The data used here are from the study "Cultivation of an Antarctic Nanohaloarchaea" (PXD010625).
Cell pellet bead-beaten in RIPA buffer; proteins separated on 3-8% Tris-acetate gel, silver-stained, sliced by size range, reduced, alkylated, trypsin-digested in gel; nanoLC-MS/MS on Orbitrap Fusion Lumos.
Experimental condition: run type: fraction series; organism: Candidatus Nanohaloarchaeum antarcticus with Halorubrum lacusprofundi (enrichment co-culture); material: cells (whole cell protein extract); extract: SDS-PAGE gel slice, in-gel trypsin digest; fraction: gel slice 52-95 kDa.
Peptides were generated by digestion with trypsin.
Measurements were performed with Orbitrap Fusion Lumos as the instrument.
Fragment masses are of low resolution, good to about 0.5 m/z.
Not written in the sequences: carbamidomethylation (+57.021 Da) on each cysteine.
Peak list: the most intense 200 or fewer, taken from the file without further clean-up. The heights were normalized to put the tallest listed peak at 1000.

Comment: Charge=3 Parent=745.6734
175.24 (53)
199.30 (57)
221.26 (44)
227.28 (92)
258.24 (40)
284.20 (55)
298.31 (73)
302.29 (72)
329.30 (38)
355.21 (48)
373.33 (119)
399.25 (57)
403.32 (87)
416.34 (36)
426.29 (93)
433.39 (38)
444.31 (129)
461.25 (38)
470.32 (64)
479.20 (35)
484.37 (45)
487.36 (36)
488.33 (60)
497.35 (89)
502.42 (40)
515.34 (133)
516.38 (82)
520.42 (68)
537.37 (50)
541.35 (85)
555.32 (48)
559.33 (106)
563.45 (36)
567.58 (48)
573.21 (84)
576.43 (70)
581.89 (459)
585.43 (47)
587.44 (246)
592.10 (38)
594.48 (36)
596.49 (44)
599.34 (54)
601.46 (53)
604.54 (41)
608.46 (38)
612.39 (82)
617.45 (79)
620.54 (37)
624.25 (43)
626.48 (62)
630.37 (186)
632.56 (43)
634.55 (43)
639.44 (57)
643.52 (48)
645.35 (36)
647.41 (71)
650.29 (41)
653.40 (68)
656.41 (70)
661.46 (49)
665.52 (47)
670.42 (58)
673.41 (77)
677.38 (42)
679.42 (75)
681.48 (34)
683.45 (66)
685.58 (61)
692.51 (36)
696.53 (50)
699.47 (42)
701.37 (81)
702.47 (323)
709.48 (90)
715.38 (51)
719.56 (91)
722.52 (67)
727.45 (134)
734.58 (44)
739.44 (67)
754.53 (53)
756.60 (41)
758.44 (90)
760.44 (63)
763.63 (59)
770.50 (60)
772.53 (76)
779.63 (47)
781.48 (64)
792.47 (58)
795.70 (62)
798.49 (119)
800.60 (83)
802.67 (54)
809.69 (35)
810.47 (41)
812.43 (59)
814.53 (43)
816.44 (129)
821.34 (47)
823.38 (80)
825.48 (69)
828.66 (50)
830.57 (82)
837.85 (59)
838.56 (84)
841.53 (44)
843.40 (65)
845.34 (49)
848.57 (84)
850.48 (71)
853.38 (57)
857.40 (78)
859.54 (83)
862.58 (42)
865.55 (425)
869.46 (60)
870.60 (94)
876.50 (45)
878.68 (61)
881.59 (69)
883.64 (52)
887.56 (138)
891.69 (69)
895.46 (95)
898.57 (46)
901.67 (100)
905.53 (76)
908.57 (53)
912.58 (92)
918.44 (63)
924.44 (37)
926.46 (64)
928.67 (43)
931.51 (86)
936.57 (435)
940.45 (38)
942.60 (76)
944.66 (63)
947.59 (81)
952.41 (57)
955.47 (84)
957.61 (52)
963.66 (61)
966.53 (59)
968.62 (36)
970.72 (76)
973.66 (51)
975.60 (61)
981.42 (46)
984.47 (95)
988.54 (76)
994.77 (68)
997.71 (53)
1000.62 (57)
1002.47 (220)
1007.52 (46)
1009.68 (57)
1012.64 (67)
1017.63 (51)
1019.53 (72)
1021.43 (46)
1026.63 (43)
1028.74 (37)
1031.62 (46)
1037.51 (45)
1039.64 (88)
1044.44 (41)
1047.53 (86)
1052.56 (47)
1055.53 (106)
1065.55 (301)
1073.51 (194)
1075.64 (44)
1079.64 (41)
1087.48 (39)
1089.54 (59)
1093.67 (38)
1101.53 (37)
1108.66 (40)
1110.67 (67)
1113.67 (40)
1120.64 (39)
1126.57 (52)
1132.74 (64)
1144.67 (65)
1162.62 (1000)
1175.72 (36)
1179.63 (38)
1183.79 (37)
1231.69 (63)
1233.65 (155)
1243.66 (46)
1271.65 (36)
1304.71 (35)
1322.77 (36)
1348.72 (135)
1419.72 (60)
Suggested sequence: ATEAAADDAADAPEAYDALLDR
P(correct): 99%
Mods: none; Molecular formula: C93H143N25O39; Intensity explained: 39%; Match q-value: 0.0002; Observed mass: 2233.998 Da
Peak labels: y1 (175.24) | b3 (302.29) | b4 (373.33) | y3 (403.32) | b5-H2O (426.29) | b5 (444.31) | b6-H2O (497.35) | b6 (515.34) | y4 (516.38) | y10^2 (581.89) | y5 (587.44) | b7-H2O (612.39) | b7 (630.37) | y6 (702.47) | b8-H2O (727.45) | b16-H2O^2 (758.44) | b9-H2O (798.49) | b9 (816.44) | y7-NH3 (848.57) | y7 (865.55) | b10 or y17-H2O^2 (887.56) | y8 (936.57) | b11-H2O (984.47) | b11 (1002.47) | y9-H2O (1047.53) | b12-H2O (1055.53) | y9 (1065.55) | b12 (1073.51) | y10 (1162.62) | y11 (1233.65) | y12 (1348.72) | y13 (1419.72)